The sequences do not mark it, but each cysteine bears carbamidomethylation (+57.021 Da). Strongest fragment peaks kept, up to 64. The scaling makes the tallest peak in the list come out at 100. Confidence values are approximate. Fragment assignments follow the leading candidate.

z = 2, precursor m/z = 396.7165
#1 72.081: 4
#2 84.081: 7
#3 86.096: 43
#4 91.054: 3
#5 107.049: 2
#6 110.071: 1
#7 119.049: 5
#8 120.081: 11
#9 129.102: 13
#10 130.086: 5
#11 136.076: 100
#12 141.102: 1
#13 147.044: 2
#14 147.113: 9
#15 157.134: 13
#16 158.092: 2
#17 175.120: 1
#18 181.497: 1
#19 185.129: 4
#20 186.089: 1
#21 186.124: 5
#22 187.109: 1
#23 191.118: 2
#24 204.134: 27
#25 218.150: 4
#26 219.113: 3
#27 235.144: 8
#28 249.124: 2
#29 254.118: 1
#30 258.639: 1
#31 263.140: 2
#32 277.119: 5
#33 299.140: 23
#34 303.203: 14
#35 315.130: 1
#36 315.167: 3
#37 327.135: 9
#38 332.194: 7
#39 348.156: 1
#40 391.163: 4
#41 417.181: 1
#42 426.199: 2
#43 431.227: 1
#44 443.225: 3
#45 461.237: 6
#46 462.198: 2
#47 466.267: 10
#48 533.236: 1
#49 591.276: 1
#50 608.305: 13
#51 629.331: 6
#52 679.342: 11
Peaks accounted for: 84.081 [Imm-K-NH3]; 86.096 [Imm-L/I]; 120.081 [Imm-F]; 129.102 [y(1)-H2O]; 130.086 [y(1)-NH3]; 147.113 [y(1)]; 157.134 [a(2)]; 185.129 [b(2)]; 218.150 [y(2)]; 315.130 [int(ENA)]; 315.167 [y(3)-NH3]; 332.194 [b(3)]; 348.156 [int(AFE)]; 391.163 [int(FEN)]; 443.225 [b(4)-H2O]; 461.237 [b(4)]; 462.198 [int(AFEN)]; 591.276 [y(5)-NH3]; 608.305 [y(5)]; 679.342 [y(6)]
ID: LAFENAK (99%)
PTMs: none
Calculated monoisotopic mass: 791.4178 Da
Matched intensity: 39%
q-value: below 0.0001
Protein: Tryptophan--tRNA ligase, cytoplasmic (TGME49_288360, A0A125YPR4)
Organism: Toxoplasma gondii
Residues the ladder does not order: none

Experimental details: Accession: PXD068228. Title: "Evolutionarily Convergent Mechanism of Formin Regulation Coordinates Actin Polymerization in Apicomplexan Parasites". The biological source of the sample is Toxoplasma gondii ME49. Sample conditions: strain: ME49; extract: in-gel tryptic digest. The sample was digested using trypsin. Recorded on Orbitrap Eclipse.